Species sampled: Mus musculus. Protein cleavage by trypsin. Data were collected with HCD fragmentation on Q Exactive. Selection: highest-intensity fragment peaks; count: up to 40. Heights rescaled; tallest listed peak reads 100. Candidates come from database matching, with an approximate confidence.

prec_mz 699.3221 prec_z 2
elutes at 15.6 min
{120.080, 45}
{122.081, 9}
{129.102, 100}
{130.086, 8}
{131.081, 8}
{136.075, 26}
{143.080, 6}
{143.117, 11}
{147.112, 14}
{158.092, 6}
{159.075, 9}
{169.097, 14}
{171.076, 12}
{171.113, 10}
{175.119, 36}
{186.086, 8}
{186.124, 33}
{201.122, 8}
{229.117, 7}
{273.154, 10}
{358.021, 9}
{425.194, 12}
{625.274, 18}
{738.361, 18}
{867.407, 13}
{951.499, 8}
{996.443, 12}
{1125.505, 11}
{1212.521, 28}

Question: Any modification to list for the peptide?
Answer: No modification to report.

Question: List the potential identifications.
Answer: GKSEEELAECFR, probability 0.99

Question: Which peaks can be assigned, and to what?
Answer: 120.080 is imm F, 158.092 is y1-NH3, 169.097 is b2-NH3, 175.119 is y1, 186.124 is b2, 273.154 is b3, 425.194 is y3, 625.274 is y5, 738.361 is y6, 867.407 is y7, 996.443 is y8, 1212.521 is y10